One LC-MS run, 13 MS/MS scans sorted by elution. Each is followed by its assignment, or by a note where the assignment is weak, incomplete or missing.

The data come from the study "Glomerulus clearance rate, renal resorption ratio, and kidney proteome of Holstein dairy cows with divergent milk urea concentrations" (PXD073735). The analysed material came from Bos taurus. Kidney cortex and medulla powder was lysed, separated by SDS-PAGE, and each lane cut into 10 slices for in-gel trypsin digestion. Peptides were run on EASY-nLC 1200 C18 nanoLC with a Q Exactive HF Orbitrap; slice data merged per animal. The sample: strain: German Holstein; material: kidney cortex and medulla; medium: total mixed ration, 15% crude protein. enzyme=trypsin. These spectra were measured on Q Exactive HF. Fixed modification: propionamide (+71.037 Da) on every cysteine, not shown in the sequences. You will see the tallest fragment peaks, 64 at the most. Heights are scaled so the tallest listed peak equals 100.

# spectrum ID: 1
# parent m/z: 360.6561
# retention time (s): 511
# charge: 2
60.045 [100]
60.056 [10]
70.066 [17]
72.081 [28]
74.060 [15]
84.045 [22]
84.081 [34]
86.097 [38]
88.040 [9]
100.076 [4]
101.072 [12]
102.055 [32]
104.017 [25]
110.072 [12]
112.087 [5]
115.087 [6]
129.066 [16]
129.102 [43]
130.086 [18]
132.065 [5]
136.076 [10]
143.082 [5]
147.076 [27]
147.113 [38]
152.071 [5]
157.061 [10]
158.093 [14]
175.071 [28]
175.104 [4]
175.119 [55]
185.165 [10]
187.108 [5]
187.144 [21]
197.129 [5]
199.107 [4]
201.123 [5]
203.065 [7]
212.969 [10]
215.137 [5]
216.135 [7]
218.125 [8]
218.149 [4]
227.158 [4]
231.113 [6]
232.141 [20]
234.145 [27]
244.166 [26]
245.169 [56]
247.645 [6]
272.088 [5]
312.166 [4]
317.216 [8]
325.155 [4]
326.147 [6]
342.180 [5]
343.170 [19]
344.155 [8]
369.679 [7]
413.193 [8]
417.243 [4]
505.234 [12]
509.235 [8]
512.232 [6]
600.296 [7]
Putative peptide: unidentified

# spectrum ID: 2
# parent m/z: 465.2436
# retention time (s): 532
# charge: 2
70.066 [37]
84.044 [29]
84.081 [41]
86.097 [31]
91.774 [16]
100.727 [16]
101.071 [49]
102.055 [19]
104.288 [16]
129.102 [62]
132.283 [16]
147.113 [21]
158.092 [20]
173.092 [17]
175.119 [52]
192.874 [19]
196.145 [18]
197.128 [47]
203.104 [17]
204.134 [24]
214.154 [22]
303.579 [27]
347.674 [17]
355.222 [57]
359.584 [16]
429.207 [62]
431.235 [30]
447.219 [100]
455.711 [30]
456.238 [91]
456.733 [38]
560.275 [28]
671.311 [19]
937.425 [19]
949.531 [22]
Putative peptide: not identified

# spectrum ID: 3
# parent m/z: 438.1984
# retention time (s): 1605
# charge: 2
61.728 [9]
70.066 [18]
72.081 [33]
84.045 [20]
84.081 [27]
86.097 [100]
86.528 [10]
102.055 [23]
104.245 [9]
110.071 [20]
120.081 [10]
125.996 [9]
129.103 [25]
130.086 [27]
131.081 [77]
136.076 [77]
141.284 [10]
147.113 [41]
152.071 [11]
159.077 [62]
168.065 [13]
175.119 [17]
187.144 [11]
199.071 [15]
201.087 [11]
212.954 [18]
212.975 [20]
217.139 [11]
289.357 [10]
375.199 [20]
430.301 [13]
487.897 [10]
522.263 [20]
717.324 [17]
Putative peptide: unassigned

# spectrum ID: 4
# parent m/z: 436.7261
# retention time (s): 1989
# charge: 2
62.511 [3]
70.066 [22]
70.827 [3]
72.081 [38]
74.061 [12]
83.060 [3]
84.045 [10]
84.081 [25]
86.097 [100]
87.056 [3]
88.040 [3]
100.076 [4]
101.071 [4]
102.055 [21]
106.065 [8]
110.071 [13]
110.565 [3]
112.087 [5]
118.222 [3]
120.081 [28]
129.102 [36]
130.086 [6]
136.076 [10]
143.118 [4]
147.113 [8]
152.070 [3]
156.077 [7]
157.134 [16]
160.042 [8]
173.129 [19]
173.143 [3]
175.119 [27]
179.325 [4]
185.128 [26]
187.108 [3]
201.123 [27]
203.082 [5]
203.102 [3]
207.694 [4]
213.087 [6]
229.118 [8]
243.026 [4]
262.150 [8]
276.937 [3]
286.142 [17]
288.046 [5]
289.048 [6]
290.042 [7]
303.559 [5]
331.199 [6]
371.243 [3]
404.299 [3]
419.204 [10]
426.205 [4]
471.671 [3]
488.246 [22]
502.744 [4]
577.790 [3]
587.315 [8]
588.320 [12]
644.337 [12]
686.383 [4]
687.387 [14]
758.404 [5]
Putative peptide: DLGVPESR
P(correct): 55%
Marked peaks: 70.066 [P immonium] | 72.081 [V immonium] | 84.045 [E-H2O immonium] | 86.097 [L/I immonium] | 88.040 [a1] | 102.055 [E immonium] | 112.087 [R-NH3 immonium] | 175.119 [y1] | 201.123 [a2] | 229.118 [b2] | 262.150 [y2] | 286.142 [b3] | 488.246 [y4] | 587.315 [y5] | 644.337 [y6]

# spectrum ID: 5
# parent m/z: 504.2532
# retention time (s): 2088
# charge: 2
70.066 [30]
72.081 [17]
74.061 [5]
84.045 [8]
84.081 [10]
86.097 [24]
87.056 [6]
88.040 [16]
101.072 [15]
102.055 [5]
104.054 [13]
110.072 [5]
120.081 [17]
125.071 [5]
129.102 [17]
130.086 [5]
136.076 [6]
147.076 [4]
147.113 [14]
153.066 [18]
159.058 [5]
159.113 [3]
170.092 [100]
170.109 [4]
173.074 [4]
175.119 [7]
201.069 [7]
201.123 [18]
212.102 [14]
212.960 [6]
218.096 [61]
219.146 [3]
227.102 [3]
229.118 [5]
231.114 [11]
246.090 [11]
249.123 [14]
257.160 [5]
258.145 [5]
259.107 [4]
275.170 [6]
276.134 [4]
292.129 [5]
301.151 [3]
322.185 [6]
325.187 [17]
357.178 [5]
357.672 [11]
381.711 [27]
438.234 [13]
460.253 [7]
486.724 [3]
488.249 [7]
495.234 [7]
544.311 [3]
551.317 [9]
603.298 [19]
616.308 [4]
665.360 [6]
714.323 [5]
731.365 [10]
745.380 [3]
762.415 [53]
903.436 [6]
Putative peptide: no reliable match

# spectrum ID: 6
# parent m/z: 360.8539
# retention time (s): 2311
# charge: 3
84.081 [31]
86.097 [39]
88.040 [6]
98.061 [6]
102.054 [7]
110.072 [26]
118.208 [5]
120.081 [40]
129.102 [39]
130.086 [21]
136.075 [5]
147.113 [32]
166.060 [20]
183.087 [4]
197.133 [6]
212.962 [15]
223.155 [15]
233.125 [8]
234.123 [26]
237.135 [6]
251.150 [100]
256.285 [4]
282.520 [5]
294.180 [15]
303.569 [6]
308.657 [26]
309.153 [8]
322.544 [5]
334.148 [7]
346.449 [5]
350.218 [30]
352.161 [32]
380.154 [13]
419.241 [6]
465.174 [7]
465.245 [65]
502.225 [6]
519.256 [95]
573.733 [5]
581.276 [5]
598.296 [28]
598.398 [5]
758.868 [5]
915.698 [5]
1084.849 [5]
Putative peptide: unknown

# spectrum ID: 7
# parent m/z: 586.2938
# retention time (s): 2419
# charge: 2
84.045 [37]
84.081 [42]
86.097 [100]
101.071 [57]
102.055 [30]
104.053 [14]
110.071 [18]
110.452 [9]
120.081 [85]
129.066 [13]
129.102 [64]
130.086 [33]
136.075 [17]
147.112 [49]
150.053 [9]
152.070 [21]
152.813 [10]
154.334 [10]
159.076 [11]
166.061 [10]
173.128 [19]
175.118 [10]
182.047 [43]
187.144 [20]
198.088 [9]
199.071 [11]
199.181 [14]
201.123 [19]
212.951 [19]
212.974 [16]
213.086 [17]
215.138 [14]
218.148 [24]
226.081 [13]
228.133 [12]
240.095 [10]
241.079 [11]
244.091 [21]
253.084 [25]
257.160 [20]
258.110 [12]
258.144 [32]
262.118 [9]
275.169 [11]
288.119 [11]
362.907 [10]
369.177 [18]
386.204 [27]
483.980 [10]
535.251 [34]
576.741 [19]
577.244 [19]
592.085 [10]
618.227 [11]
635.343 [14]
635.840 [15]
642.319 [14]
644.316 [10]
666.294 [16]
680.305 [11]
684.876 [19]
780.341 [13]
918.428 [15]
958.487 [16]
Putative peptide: unknown

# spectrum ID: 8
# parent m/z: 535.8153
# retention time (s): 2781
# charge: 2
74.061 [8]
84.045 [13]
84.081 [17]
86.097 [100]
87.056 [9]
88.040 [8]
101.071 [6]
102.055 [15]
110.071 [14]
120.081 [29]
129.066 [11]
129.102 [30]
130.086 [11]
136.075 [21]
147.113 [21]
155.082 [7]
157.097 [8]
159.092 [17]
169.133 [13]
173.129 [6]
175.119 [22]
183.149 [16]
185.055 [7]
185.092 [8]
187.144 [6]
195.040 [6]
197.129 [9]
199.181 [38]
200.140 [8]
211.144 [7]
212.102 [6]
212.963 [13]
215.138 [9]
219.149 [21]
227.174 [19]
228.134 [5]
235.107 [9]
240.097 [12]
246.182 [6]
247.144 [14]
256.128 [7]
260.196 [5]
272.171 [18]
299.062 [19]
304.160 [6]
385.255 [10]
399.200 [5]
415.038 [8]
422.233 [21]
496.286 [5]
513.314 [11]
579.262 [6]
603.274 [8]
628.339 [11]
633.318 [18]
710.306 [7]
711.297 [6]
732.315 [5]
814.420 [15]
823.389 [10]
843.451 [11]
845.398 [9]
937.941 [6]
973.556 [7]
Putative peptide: unidentified

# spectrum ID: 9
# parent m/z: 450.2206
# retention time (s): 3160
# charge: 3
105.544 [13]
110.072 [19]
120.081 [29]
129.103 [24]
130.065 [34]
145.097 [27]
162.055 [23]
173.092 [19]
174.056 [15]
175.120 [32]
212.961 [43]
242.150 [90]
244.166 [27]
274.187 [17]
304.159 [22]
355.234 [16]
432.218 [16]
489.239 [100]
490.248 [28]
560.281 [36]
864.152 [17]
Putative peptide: not identified

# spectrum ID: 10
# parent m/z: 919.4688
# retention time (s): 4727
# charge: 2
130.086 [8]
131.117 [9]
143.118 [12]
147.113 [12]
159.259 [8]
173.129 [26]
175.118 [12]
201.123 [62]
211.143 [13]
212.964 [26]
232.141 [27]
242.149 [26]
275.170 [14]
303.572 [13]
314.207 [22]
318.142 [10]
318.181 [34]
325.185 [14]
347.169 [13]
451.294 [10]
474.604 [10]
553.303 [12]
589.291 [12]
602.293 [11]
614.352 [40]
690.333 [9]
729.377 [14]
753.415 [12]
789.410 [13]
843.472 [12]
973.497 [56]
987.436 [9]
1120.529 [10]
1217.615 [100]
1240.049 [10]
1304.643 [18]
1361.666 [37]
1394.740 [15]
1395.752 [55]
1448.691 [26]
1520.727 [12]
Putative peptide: unidentified

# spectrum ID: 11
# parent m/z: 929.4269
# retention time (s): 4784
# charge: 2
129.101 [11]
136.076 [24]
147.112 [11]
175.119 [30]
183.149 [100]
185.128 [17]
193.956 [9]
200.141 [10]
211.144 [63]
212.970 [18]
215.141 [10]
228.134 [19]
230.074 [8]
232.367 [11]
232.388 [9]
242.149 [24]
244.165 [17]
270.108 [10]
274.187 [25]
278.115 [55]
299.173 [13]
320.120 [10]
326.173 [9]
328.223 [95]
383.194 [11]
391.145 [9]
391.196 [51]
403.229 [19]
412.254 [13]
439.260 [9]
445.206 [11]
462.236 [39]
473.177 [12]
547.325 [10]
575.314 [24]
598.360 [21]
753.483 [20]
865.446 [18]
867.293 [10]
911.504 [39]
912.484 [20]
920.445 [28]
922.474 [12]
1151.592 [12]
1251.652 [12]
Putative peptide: unknown

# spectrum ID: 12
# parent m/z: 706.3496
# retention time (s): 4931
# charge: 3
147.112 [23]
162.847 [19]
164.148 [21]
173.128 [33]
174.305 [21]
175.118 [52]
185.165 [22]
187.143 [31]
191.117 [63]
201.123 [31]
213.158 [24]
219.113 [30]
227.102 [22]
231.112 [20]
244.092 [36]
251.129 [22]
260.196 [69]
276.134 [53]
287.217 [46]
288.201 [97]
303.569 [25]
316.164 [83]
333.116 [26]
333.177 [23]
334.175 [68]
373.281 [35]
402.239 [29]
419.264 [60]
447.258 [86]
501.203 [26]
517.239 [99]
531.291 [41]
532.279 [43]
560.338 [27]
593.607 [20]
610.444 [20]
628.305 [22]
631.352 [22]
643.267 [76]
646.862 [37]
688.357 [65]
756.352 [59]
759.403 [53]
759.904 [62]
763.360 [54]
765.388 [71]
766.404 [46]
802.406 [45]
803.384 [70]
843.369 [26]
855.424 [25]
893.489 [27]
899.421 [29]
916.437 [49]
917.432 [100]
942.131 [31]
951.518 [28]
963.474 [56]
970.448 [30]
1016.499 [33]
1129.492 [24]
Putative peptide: none found
Seems to contain ions of: DQQEAALVDMVNDGVEDLR (3+), giving 175.118 [y1] | 244.092 [b2] | 288.201 [y2] | 643.267 [b6] | 756.352 [b7] | 803.384 [y7] | 855.424 [b8] | 917.432 [y8] | 970.448 [b9] | 1016.499 [y9]

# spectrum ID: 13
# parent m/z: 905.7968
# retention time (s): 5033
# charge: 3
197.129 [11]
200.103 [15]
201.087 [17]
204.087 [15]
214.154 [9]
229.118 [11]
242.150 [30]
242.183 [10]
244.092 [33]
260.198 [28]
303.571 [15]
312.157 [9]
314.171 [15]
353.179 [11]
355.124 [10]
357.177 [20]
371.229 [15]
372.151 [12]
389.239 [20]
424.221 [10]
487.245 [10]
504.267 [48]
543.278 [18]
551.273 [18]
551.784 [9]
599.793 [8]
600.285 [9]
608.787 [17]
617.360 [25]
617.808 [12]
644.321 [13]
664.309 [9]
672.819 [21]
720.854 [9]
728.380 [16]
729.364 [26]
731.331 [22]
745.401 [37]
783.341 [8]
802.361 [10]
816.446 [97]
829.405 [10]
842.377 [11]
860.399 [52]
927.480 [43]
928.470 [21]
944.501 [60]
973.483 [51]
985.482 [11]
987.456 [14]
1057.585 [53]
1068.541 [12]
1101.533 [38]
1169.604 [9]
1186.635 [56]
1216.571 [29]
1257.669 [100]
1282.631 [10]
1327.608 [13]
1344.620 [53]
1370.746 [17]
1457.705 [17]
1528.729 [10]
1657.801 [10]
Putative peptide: KLDGETTDLQDQIAELQAQIDELK selected as M+1
P(correct): 90%
Backbone bonds with an ion: 18 of 23
Marked peaks: 200.103 [int QA] | 201.087 [int AE] | 214.154 [int LQ-CO] | 229.118 [int LD] | 242.150 [int LQ] | 242.183 [b2] | 244.092 [int QD] | 260.198 [y2] | 314.171 [int IAE] | 357.177 [int DLQ] | 371.229 [y3-H2O] | 372.151 [int QDQ] | 389.239 [y3] | 487.245 [b9++] | 504.267 [y4] | 543.278 [b5] | 551.273 [b10++] | 599.793 [b11-H2O++] | 600.285 [b11-NH3++] | 608.787 [b11++] | 617.360 [y5] | 644.321 [b6] | 664.309 [b12-NH3++] | 672.819 [b12++] | 720.854 [b13-NH3++] | 728.380 [y6-NH3] | 729.364 [b13++] | 745.401 [y6] | 816.446 [y7] | 829.405 [b15++] | 842.377 [b8-H2O] | 860.399 [b8] | 927.480 [y8-NH3] | 944.501 [y8] | 973.483 [b9] | 985.482 [b18++] | 1057.585 [y9] | 1101.533 [b10] | 1169.604 [y10-NH3] | 1186.635 [y10] | 1216.571 [b11] | 1257.669 [y11] | 1327.608 [b12-NH3] | 1344.620 [b12] | 1370.746 [y12] | 1457.705 [b13] | 1528.729 [b14] | 1657.801 [b15]